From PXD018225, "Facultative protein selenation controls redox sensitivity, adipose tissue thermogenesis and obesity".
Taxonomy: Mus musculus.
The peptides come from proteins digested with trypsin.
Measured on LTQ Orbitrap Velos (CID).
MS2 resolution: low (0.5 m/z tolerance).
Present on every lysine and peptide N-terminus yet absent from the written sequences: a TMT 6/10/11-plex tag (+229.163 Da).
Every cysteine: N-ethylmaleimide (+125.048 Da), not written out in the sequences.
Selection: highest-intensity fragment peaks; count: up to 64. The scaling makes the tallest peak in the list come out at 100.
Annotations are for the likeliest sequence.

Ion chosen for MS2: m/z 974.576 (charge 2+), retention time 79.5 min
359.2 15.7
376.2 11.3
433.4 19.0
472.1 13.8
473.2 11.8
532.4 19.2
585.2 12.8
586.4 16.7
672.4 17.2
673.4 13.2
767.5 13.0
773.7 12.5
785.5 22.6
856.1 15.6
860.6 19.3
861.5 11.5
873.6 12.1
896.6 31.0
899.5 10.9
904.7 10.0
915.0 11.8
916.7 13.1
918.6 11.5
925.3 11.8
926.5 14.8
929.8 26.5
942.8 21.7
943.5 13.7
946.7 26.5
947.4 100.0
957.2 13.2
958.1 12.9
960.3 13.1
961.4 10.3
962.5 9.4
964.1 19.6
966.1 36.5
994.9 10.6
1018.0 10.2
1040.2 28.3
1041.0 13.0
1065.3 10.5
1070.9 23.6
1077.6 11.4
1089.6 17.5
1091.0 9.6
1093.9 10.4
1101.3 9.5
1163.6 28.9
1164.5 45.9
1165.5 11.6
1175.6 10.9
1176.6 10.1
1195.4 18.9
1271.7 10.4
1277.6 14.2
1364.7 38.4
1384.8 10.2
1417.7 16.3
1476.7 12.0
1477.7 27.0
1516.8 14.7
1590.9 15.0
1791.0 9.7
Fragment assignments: b1 359.2 | y1 376.2 | y2 433.4 | y3 532.4 | b4 672.4 | b5-H2O 767.5 | y5 773.7 | b5 785.5 | y6 860.6 | y6 13C 861.5 | y9 1163.6 | b9 1175.6 | b9 13C 1176.6
Proposed peptide: ELLSISSESLQVGK
Probability: 99%
Chemical formula: C80[13C]8H152N18[15N]2O28; Protein: Suppressor of IKBKE 1 (Sike1, Q9CPR7); Protein positions: 182-195; Measured neutral mass: 1947.137 Da